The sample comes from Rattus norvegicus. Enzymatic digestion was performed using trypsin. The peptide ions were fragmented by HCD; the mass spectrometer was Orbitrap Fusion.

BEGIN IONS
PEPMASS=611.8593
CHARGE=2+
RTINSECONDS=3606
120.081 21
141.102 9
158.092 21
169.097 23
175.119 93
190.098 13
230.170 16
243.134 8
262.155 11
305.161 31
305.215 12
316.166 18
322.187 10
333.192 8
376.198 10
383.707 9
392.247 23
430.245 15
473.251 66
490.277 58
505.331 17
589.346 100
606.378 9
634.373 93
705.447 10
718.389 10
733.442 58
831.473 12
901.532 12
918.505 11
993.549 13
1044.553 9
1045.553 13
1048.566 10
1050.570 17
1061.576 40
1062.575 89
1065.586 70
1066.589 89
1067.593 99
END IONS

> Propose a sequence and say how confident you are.
(tmtpro)-SLEVPAFR (almost certain)

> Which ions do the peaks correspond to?
- 589.346: y5
- 175.119: y1
- 634.373: b3
- 473.251: y4-NH3
- 490.277: y4
- 733.442: b4
- 305.161: y2-NH3
- 392.247: b1
- 169.097: PA internal
- 120.081: F immonium
- 158.092: y1-NH3
- 316.166: PAF internal
- 505.331: b2
- 901.532: b6
- 305.215: intact tag
- 831.473: y7
- 705.447: a4
- 322.187: y2
- 718.389: y6
- 376.198: y3-NH3
- 141.102: PA-CO internal
- 606.378: a3
- 243.134: LE internal

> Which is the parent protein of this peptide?
Diacylglycerol kinase theta (Dgkq, D3ZEY4), residues 135 to 142.

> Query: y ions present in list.
y1, y2, y4, y5, y6 and y7.